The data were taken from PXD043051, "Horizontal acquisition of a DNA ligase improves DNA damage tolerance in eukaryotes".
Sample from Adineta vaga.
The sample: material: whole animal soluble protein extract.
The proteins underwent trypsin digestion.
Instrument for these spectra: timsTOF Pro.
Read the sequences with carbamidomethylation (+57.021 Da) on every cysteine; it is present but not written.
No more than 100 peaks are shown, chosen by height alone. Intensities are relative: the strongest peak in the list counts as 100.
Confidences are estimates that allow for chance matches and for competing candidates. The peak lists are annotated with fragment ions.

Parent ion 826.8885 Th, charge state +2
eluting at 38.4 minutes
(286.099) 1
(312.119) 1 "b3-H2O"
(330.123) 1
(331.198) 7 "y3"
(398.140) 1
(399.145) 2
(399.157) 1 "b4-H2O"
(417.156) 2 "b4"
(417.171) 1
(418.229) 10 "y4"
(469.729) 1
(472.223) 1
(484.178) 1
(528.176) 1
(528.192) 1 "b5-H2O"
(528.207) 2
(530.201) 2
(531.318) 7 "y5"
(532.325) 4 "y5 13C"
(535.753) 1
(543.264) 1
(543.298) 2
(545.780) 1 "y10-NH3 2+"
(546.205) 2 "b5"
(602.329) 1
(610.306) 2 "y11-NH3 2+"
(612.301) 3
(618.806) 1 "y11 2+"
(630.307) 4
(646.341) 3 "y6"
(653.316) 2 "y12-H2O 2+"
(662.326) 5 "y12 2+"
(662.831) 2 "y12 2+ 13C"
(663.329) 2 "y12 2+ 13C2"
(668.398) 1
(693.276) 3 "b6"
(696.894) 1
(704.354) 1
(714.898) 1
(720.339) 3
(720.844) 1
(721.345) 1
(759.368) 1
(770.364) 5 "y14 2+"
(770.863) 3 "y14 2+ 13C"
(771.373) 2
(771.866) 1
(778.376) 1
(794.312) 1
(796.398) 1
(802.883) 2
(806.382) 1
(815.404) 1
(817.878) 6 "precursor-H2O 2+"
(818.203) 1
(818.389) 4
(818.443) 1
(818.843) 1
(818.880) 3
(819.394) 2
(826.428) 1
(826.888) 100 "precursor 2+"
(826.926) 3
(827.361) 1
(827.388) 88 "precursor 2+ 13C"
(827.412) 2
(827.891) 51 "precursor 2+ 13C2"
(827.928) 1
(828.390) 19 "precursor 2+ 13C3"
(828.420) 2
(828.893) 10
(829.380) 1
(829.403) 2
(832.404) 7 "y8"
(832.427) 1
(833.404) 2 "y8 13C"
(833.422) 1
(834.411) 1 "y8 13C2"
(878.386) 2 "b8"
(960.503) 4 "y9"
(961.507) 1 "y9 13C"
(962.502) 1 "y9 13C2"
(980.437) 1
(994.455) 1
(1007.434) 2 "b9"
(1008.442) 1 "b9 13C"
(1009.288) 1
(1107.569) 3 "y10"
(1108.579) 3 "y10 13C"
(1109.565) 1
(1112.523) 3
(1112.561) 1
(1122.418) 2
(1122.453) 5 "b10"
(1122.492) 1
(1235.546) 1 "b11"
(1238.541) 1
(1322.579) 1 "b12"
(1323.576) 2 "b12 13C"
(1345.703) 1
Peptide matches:
1. [Acetyl]-ATDSEFKGEDISPSK - 0.99
Modified residues: acetylation on the N-terminus; Chemical formula: C70H109N17O29; Calculated mass: 1651.7577 Da; Backbone bonds with an ion: 11 of 14; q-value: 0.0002; From protein: peptidylprolyl isomerase (XAT740_LOCUS31414, A0A815H5Z4)